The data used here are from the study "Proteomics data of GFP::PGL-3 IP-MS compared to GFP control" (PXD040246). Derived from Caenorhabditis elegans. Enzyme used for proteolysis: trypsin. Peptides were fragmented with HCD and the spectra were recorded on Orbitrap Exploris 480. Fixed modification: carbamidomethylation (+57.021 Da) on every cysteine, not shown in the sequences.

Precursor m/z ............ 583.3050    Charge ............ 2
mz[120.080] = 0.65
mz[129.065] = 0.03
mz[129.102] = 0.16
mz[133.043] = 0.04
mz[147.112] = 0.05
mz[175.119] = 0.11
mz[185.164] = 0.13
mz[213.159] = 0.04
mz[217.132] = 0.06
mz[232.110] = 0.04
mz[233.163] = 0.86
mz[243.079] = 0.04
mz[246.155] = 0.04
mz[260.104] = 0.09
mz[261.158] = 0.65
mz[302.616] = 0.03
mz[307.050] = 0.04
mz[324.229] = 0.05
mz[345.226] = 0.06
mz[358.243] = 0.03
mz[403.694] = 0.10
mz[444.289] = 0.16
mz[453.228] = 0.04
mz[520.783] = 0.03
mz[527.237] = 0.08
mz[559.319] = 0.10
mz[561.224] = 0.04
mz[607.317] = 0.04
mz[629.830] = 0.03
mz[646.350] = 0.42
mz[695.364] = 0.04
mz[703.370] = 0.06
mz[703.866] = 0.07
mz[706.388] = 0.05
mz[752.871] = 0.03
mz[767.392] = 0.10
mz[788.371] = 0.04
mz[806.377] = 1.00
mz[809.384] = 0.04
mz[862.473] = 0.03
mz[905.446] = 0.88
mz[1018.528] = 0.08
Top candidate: FLVCSDVVAR - 99%
Molecular formula: C51H84N14O15S | Precursor error: -0.6 ppm | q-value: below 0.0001 | Protein: ATP-dependent RNA helicase DDX1 (CELE_Y55F3BR.1, Q9N341) | Residues: 558-567 | Precursor neutral mass: 1164.595 Da
Matched peaks: 120.080 [imm. F] | 133.043 [imm. C(cam)] | 175.119 [y(1)+] | 185.164 [int(LV-CO)] | 213.159 [int(LV)] | 232.110 [int(VC-CO)] | 233.163 [a(2)+] | 246.155 [y(2)+] | 260.104 [int(VC)] | 261.158 [b(2)+] | 345.226 [y(3)+] | 403.694 [y(7)++] | 444.289 [y(4)+] | 453.228 [y(8)++] | 559.319 [y(5)+] | 646.350 [y(6)+] | 788.371 [y(7)-H2O+] | 806.377 [y(7)+] | 905.446 [y(8)+] | 1018.528 [y(9)+]